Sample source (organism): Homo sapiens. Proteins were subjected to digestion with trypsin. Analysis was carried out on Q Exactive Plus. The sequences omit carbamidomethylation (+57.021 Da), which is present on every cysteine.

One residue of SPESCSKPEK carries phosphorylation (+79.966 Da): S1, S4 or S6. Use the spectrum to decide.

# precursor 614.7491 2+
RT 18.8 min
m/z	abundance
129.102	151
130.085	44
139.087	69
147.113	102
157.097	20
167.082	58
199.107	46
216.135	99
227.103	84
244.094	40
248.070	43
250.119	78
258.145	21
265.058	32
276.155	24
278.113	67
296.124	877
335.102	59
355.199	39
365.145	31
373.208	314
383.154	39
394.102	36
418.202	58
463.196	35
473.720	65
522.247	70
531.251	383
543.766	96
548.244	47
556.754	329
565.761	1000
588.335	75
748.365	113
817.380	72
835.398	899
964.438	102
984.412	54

A modification at S1 accounts for y9^2 at 531.251, y7 at 835.398 and y8 at 964.438, whereas one at S4 does not. Ion evidence (y9^2 at 531.251, y6 at 748.365 and y7 at 835.398) fits S1, not S6. Result: site S1, S(ph)PESCSKPEK.

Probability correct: 99%
Fragment ions: 147.11 y1, 276.16 y2, 373.21 y3, 588.34 y5, 748.37 y6, 835.40 y7, 418.20 y7^2, 964.44 y8, 531.25 y9^2, 265.06 b2, 394.10 b3, 129.10 y1-18, 130.09 y1-17, 258.15 y2-18, 355.20 y3-18, 817.38 y7-18, 473.72 y8-18^2, 522.25 y9-18^2, 167.08 b2-98, 296.12 b3-98, 383.15 b4-98, 984.41 b9-98, 565.76 precursor-98^2, 199.11 internal-PE-28, 216.14 internal-SK, 227.10 internal-PE, 248.07 internal-SC, 335.10 internal-SCS, 463.20 internal-SCSK